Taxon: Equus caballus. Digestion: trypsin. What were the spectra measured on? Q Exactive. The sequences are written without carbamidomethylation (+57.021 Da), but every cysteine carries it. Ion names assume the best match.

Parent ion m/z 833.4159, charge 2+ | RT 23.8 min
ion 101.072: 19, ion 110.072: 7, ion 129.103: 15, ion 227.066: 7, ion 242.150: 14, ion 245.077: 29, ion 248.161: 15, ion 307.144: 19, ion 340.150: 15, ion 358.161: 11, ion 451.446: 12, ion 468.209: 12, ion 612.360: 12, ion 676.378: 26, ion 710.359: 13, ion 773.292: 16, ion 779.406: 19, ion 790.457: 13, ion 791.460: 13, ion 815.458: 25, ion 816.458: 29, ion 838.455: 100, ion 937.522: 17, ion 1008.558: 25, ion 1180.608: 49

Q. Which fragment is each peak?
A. Q immonium (101.072); H immonium (110.072); y1-H2O (129.103); b2-H2O (227.066); LQ internal (242.150); b2 (245.077); y2 (248.161); b3-H2O (340.150); b3 (358.161); b4-H2O (468.209); y5 (612.360); y7 (838.455); y8 (937.522); y9 (1008.558); y11 (1180.608)

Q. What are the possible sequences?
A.
* EDLQGDAVPERHATK (prob. 99%)

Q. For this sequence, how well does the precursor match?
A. Referenced to the computed m/z of 833.4132, the error is +3.3 ppm.

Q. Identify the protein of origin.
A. Serpin family A member 1 (SERPINA1, A0A5F5PRE7), residues 25 to 39 (not unique: other genes encoding it, 4).

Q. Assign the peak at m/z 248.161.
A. What appears at m/z 248.161 is y2, namely the last 2 residues (TK), charge 1+.